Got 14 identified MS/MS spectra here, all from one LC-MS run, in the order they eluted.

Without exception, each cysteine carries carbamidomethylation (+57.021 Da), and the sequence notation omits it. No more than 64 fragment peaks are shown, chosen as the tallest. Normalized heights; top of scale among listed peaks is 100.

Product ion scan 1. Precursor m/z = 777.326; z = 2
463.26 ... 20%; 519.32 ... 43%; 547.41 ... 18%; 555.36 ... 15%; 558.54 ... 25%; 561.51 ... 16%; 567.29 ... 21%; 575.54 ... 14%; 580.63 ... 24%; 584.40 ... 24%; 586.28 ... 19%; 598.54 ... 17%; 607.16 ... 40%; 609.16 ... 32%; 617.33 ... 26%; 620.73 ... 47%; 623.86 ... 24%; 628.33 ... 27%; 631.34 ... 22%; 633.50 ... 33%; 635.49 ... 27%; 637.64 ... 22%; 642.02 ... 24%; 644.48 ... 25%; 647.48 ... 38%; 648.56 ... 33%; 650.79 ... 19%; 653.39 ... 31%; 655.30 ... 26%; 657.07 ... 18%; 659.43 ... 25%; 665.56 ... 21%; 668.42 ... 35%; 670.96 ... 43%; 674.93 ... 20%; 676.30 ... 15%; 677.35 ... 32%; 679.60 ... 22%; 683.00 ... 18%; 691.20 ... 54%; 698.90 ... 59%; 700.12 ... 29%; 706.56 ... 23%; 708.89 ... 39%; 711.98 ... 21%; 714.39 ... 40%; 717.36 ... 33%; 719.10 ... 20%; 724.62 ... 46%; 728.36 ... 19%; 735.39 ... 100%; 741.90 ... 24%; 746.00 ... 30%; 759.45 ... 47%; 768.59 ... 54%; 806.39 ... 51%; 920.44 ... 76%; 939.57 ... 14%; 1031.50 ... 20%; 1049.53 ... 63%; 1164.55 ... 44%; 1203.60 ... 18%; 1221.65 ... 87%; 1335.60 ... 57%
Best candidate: FANGDENASEGTGER, 99%
Assigned peaks: 519.32 y5, 735.39 y7, 806.39 y8, 920.44 y9, 1049.53 y10, 1164.55 y11, 1221.65 y12, 1335.60 y13, 668.42 y13(2+), 631.34 y6-17, 1031.50 y10-18, 1203.60 y12-18, 617.33 b6-17, 768.59 prec-18(2+)

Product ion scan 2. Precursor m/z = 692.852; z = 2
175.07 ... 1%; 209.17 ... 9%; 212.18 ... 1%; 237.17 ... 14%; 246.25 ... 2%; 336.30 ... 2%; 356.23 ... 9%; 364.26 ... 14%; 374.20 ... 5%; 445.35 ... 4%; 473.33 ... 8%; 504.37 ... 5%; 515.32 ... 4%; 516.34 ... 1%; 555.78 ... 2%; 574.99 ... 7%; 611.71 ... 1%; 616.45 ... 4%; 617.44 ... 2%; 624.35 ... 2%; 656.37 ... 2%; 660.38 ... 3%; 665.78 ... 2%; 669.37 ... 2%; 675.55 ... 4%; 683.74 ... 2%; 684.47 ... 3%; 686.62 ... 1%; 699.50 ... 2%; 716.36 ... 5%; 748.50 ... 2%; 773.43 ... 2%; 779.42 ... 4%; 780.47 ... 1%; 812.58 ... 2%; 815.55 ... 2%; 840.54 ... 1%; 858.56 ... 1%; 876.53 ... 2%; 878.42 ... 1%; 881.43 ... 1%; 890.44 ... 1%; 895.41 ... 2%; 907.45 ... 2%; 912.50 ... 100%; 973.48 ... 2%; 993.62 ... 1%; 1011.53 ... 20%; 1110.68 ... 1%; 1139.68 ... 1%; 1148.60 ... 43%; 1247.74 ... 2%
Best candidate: HVHVPVPDEEAR, 99%
Assigned peaks: 246.25 y2, 504.37 y4, 716.36 y6, 912.50 y8, 1011.53 y9, 1148.60 y10, 574.99 y10(2+), 1247.74 y11, 237.17 b2, 374.20 b3, 473.33 b4, 895.41 y8-17, 356.23 b3-18, 209.17 a2, 445.35 a4

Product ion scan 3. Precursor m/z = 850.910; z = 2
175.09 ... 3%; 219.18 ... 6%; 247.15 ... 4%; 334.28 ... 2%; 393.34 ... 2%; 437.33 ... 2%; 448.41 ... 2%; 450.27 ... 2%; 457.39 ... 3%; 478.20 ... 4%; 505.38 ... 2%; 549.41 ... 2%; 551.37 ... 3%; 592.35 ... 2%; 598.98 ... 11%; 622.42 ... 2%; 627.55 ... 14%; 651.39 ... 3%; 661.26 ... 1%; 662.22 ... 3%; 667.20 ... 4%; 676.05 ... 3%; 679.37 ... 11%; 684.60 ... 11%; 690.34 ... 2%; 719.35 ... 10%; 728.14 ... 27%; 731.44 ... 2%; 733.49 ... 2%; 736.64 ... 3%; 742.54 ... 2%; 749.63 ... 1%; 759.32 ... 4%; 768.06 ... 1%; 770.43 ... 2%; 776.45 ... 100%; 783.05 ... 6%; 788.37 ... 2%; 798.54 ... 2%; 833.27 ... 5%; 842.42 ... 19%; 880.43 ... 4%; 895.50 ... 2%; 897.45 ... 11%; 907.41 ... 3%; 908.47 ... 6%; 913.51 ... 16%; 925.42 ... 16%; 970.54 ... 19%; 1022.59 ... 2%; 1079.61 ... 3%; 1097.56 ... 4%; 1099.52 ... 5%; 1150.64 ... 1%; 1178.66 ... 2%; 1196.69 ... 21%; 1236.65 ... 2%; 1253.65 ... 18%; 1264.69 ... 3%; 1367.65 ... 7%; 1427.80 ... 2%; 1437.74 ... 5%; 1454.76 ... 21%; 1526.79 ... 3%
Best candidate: FVSNGPEGHPGANYVR, 99%
Assigned peaks: 175.09 y1, 437.33 y3, 551.37 y4, 622.42 y5, 679.37 y6, 776.45 y7, 913.51 y8, 457.39 y8(2+), 970.54 y9, 1099.52 y10, 1196.69 y11, 598.98 y11(2+), 1253.65 y12, 627.55 y12(2+), 1367.65 y13, 684.60 y13(2+), 1454.76 y14, 728.14 y14(2+), 247.15 b2, 505.38 b5, 788.37 b8, 925.42 b9, 1022.59 b10, 1079.61 b11, 1150.64 b12, 1264.69 b13, 1526.79 b15, 1437.74 y14-17, 770.43 b8-18, 907.41 b9-18, 908.47 b9-17, 219.18 a2, 897.45 a9

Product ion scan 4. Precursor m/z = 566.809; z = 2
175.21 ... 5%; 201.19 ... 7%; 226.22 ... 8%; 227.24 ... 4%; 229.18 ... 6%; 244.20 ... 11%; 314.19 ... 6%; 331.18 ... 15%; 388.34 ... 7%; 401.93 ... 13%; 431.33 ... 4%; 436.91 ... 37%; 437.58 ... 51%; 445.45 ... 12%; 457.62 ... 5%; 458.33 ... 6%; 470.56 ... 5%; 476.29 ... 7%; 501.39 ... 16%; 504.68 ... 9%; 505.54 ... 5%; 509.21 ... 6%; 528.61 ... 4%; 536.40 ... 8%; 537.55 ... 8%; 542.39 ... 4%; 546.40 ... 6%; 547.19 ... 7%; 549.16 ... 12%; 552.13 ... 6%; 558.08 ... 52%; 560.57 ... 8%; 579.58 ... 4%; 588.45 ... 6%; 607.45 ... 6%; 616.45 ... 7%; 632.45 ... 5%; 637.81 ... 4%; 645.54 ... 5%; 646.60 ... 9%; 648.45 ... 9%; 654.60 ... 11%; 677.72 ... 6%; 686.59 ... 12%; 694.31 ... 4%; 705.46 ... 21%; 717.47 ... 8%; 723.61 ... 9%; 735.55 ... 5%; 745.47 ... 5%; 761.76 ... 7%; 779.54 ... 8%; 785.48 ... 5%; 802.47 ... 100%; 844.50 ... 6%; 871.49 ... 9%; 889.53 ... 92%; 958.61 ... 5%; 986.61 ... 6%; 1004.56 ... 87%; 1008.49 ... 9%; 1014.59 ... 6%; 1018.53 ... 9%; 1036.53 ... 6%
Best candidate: KDSPGFIVNR, 99%
Assigned peaks: 175.21 y1, 388.34 y3, 501.39 y4, 648.45 y5, 705.46 y6, 802.47 y7, 401.93 y7(2+), 889.53 y8, 445.45 y8(2+), 1004.56 y9, 244.20 b2, 331.18 b3, 632.45 b6, 745.47 b7, 844.50 b8, 958.61 b9, 785.48 y7-17, 871.49 y8-18, 986.61 y9-18, 226.22 b2-18, 314.19 b3-17, 717.47 a7, 558.08 prec-18(2+)

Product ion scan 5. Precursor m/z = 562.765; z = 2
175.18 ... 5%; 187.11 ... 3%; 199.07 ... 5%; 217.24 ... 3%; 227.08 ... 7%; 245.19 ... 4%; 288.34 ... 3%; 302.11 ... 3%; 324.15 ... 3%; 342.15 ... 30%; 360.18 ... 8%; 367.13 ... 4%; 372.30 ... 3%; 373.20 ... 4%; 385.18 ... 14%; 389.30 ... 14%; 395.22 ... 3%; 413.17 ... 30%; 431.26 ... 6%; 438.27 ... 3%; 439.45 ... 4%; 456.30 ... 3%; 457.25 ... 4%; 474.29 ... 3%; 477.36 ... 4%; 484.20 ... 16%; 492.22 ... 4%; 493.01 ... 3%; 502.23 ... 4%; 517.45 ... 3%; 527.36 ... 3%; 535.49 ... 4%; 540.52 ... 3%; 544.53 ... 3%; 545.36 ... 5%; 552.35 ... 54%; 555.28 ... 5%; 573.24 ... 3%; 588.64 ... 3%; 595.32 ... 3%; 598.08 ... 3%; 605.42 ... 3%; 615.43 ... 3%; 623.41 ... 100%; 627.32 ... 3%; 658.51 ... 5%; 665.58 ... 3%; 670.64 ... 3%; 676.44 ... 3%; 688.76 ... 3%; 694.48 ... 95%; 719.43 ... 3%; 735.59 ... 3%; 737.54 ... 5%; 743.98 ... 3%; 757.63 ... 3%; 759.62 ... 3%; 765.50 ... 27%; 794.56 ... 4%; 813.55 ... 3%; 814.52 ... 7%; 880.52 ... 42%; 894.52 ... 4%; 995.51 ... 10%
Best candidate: EDDAAAYTLR, 99%
Assigned peaks: 175.18 y1, 288.34 y2, 389.30 y3, 552.35 y4, 623.41 y5, 694.48 y6, 765.50 y7, 880.52 y8, 995.51 y9, 245.19 b2, 360.18 b3, 431.26 b4, 502.23 b5, 573.24 b6, 372.30 y3-17, 605.42 y5-18, 676.44 y6-18, 227.08 b2-18, 342.15 b3-18, 413.17 b4-18, 484.20 b5-18, 555.28 b6-18, 217.24 a2, 474.29 a5

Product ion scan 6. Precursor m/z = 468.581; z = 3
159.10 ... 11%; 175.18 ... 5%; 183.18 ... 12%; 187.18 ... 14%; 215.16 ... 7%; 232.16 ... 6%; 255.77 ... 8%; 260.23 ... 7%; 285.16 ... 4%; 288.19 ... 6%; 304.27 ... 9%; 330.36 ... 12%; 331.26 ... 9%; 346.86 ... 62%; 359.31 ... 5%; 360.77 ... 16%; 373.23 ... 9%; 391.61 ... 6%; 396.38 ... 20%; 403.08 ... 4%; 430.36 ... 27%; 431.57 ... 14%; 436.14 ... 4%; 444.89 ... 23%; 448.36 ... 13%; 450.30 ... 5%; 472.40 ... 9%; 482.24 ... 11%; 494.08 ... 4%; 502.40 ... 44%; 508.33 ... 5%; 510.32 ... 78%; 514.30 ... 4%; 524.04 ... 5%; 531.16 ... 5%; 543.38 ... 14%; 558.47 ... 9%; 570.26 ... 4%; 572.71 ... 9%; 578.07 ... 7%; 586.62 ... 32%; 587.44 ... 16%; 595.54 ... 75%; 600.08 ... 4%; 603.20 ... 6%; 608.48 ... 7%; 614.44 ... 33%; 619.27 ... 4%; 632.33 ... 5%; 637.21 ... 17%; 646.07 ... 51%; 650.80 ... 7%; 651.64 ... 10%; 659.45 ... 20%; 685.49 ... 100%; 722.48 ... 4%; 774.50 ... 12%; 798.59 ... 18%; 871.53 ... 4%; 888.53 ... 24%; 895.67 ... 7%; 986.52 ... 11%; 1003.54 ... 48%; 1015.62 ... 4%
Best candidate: LTWDNDTKVVGR, 99%
Assigned peaks: 175.18 y1, 232.16 y2, 331.26 y3, 430.36 y4, 558.47 y5, 659.45 y6, 330.36 y6(2+), 774.50 y7, 888.53 y8, 444.89 y8(2+), 1003.54 y9, 502.40 y9(2+), 595.54 y10(2+), 646.07 y11(2+), 871.53 y8-17, 986.52 y9-17, 187.18 a2, 373.23 a3 or b6(2+), 586.62 b10(2+) or y10-18(2+), 159.10 W immonium

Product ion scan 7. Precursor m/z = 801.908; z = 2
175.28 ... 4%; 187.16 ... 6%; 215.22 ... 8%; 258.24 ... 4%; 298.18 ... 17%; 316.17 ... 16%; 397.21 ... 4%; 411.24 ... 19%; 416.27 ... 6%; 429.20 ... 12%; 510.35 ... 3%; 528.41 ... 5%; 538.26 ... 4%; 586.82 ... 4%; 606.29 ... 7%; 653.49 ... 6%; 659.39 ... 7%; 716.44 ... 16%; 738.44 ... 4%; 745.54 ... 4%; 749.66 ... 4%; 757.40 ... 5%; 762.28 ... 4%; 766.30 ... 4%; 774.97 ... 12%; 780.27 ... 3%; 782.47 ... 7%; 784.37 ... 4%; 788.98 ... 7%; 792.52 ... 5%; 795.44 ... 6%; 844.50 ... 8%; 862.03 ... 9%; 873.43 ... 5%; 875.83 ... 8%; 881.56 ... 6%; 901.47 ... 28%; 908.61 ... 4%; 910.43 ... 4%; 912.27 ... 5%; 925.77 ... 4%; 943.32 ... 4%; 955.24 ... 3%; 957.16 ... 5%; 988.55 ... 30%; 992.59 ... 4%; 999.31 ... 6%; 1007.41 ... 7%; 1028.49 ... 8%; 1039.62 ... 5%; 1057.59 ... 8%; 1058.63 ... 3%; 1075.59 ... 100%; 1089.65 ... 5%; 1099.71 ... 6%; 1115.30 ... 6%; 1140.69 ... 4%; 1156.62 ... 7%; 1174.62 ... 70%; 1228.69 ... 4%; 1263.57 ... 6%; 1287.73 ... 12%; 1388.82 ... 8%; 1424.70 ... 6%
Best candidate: DVTIVSSGQAGGEGVAR, 99%
Assigned peaks: 175.28 y1, 716.44 y8, 844.50 y9, 901.47 y10, 988.55 y11, 1075.59 y12, 1174.62 y13, 1287.73 y14, 1388.82 y15, 215.22 b2, 316.17 b3, 429.20 b4, 528.41 b5, 1057.59 y12-18, 1156.62 y13-18, 298.18 b3-18, 411.24 b4-18, 510.35 b5-18, 187.16 a2

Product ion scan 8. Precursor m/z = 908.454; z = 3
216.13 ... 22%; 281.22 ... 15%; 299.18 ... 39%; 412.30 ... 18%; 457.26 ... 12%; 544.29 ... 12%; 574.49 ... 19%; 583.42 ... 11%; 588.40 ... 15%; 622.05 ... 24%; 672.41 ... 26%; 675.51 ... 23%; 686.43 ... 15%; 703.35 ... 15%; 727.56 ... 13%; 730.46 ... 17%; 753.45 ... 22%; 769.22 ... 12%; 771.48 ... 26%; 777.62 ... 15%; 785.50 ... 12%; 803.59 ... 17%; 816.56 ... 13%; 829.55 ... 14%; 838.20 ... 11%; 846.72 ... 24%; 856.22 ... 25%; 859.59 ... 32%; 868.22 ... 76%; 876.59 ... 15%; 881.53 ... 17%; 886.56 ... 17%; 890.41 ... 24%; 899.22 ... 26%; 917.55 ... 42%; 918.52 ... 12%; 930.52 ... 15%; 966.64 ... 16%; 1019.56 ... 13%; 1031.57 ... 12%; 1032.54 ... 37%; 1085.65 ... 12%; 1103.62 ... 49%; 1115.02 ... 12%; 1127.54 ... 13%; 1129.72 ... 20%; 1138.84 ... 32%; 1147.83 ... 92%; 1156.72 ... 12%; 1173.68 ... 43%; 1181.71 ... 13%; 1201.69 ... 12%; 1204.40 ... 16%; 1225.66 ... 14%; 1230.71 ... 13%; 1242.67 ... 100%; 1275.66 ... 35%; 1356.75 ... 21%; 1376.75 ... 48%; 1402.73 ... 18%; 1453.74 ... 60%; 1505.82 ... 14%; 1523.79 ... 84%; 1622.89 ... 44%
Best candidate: NTTIPTEESKVFTTAADNQTSVNVR, 99%
Assigned peaks: 574.49 y5, 675.51 y6, 803.59 y7, 917.55 y8, 1032.54 y9, 1103.62 y10, 1275.66 y12, 1376.75 y13, 1523.79 y14, 1622.89 y15, 1147.83 y21(2+), 1204.40 y22(2+), 216.13 b2, 886.56 b8, 846.72 b16(2+), 1225.66 b23(2+), 785.50 y7-18, 1085.65 y10-18, 1156.72 y11-18, 1505.82 y14-18, 753.45 y14-18(2+), 1138.84 y21-18(2+), 299.18 b3-18, 412.30 b4-18, 918.52 y8+i

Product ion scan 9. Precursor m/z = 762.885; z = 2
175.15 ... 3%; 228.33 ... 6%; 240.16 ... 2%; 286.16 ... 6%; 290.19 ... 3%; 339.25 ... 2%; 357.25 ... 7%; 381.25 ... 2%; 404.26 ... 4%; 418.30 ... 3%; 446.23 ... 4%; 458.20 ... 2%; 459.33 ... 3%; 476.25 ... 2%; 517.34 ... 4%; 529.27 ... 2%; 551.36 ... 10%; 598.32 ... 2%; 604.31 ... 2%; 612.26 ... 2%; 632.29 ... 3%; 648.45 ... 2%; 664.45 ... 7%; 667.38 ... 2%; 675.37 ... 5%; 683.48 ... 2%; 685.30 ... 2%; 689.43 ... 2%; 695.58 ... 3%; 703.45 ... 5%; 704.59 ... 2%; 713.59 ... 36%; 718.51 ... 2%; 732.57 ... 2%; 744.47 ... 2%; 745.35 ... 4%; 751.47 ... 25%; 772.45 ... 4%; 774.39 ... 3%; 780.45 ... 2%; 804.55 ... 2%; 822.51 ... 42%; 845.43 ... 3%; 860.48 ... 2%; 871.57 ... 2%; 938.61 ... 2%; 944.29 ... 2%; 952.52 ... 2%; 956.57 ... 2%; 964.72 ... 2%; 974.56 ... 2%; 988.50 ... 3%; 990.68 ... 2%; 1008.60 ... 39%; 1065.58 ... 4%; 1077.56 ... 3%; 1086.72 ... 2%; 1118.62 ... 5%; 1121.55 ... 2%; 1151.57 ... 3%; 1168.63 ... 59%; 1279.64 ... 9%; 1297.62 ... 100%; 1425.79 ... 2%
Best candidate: VKECWASLFTQR, 99%
Assigned peaks: 175.15 y1, 404.26 y3, 551.36 y4, 664.45 y5, 751.47 y6, 822.51 y7, 1008.60 y8, 1168.63 y9, 1297.62 y10, 1425.79 y11, 713.59 y11(2+), 228.33 b2, 357.25 b3, 517.34 b4, 703.45 b5, 774.39 b6, 974.56 b8, 1121.55 b9, 286.16 y2-17, 1151.57 y9-17, 1279.64 y10-18, 339.25 b3-18, 685.30 b5-18, 956.57 b8-18, 675.37 a5, 704.59 b5+i

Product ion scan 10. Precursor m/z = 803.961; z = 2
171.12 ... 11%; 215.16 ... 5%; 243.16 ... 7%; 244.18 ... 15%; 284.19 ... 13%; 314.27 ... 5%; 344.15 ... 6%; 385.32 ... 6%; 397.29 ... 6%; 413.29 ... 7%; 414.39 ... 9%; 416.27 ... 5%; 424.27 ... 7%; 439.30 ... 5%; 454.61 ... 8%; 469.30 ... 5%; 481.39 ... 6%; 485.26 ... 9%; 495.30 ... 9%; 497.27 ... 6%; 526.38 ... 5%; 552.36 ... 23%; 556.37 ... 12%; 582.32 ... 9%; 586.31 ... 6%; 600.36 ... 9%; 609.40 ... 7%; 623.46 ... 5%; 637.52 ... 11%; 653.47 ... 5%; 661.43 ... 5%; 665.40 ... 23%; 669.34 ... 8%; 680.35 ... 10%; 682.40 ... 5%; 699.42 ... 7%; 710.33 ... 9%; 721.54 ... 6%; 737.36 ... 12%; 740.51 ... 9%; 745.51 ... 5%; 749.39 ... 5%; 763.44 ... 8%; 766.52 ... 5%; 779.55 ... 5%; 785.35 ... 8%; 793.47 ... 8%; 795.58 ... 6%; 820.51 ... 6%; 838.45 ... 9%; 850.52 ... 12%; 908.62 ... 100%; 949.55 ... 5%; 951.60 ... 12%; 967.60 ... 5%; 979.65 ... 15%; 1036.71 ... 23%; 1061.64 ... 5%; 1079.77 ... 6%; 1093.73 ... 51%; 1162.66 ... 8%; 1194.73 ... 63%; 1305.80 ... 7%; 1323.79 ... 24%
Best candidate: VALETGGAPAALAAGIPK, 99%
Assigned peaks: 244.18 y2, 414.39 y4, 485.26 y5, 556.37 y6, 669.34 y7, 740.51 y8, 908.62 y10, 979.65 y11, 1036.71 y12, 1093.73 y13, 1194.73 y14, 1323.79 y15, 171.12 b2, 284.19 b3, 413.29 b4, 699.42 b8, 397.29 y4-17, 1305.80 y15-18, 745.51 y17-18(2+), 497.27 b5-17, 850.52 b10-17, 385.32 a4, 600.36 a7

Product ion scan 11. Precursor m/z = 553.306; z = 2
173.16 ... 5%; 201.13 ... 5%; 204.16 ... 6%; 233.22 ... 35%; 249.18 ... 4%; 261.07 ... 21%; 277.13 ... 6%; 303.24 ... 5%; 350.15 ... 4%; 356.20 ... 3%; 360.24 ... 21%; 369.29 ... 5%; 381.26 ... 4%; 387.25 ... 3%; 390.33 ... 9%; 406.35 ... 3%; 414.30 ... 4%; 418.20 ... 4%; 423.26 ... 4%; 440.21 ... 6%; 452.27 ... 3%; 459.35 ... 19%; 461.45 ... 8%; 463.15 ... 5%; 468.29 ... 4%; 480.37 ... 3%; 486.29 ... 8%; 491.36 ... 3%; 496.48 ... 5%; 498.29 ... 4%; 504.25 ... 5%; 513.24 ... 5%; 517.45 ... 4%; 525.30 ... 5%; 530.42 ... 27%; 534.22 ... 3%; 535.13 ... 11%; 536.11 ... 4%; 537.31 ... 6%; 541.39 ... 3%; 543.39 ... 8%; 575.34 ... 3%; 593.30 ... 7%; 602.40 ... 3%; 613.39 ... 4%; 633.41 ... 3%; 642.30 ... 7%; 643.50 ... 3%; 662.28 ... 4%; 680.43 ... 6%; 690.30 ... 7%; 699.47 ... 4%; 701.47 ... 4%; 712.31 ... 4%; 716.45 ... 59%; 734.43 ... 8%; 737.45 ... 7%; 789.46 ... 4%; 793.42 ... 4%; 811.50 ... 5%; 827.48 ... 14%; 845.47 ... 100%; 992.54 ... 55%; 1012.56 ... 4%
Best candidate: IFEWAVGVGK, 99%
Assigned peaks: 204.16 y2, 303.24 y3, 360.24 y4, 459.35 y5, 530.42 y6, 716.45 y7, 845.47 y8, 423.26 y8(2+), 992.54 y9, 261.07 b2, 390.33 b3, 699.47 y7-17, 827.48 y8-18, 233.22 a2

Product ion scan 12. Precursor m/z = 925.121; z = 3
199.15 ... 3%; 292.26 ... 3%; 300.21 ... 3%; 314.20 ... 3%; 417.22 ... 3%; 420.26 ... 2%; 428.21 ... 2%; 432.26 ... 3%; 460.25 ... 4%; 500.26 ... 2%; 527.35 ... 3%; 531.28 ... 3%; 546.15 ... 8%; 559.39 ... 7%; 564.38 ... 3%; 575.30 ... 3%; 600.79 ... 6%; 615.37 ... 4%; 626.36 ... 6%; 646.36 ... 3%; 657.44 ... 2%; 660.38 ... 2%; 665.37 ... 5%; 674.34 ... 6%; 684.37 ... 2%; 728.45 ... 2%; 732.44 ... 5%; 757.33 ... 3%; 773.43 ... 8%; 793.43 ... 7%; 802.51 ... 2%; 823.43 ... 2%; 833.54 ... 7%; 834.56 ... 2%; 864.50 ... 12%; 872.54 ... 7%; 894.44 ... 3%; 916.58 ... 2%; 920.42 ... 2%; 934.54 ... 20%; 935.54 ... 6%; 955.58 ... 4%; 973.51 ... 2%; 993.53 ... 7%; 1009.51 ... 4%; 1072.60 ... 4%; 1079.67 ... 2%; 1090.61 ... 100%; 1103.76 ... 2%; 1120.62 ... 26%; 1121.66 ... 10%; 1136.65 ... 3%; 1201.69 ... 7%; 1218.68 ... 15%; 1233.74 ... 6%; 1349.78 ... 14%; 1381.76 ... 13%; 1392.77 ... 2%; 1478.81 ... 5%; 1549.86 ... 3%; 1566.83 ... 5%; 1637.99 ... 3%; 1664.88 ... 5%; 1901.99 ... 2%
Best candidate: VVDPSGAFVTYAGQYQPEAQTFLER, 99%
Assigned peaks: 417.22 y3, 564.38 y4, 665.37 y5, 793.43 y6, 864.50 y7, 993.53 y8, 1090.61 y9, 546.15 y9(2+), 1218.68 y10, 1381.76 y11, 1566.83 y13, 1901.99 y16, 199.15 b2, 314.20 b3, 626.36 b7, 773.43 b8, 872.54 b9, 973.51 b10, 1136.65 b11, 1392.77 b14, 1072.60 y9-18, 1201.69 y10-17, 833.54 b16-18(2+), 527.35 a6

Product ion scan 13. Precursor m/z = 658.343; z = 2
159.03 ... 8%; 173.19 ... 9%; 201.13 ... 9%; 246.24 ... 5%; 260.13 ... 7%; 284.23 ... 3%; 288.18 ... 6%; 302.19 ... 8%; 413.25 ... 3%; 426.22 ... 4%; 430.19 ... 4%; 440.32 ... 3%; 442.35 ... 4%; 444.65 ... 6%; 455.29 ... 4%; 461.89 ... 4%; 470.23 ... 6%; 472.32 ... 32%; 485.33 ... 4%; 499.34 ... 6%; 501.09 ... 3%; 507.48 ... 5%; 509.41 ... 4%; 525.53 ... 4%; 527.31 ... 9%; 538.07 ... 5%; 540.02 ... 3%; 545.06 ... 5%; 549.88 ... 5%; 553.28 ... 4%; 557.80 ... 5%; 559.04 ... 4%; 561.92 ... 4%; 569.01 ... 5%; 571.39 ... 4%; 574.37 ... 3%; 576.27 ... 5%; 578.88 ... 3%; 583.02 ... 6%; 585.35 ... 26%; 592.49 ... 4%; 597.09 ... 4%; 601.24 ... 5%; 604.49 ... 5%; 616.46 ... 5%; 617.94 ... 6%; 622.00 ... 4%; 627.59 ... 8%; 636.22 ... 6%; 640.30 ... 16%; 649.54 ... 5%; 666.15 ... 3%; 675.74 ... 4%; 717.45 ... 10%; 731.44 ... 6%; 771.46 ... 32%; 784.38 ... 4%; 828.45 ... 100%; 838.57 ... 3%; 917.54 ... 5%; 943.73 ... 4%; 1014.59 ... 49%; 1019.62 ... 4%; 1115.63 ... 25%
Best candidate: SLTWGWLPEAR, 99%
Assigned peaks: 246.24 y2, 472.32 y4, 585.35 y5, 771.46 y6, 828.45 y7, 1014.59 y8, 1115.63 y9, 201.13 b2, 302.19 b3, 731.44 b6, 455.29 y4-17, 284.23 b3-18, 470.23 b4-18, 527.31 b5-18, 173.19 a2, 159.03 W immonium

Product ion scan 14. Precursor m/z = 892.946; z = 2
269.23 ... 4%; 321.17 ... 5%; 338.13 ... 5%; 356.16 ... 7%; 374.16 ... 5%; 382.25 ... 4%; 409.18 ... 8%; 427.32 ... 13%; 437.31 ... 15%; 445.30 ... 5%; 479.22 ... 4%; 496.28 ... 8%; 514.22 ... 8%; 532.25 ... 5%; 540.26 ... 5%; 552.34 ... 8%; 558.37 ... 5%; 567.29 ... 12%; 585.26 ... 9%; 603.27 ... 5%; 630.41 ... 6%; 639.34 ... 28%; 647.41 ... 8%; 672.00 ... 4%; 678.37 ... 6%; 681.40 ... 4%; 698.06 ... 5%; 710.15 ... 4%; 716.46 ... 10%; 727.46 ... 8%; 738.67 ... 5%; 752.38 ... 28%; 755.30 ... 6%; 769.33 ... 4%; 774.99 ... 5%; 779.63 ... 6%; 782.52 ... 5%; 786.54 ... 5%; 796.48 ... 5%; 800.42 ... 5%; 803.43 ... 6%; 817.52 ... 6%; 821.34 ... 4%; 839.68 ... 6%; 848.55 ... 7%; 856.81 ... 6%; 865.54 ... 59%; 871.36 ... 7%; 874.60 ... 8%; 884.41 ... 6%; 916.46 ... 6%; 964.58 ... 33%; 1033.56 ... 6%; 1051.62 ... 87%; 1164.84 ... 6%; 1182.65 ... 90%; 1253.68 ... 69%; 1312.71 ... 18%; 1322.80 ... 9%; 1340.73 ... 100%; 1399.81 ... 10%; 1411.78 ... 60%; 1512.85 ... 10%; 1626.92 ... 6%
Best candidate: SAGGTASAM[+15.9949]SVLLADYVR, 90%
Assigned peaks: 437.31 y3, 552.34 y4, 1182.65 y10, 1253.68 y11, 1340.73 y12, 1411.78 y13, 1512.85 y14, 1626.92 y16, 374.16 b5, 445.30 b6, 532.25 b7, 603.27 b8, 1322.80 y12-18, 356.16 b5-18, 427.32 b6-18, 514.22 b7-18, 585.26 b8-18

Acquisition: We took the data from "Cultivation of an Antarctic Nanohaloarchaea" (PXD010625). The study cultivates the Antarctic nanohaloarchaeon Candidatus Nanohaloarchaeum antarcticus and shows it depends on the haloarchaeal host Halorubrum lacusprofundi. Proteomics of an enrichment co-culture rich in the nanohaloarchaeon assessed its metabolic pathways and the very large SPEARE protein. Protein from one culture was separated by gel electrophoresis into molecular-weight slices, and each slice was analysed. Proteolytic enzyme: trypsin. What were the spectra measured on? Orbitrap Fusion Lumos. MS2 resolution: low (0.5 m/z tolerance).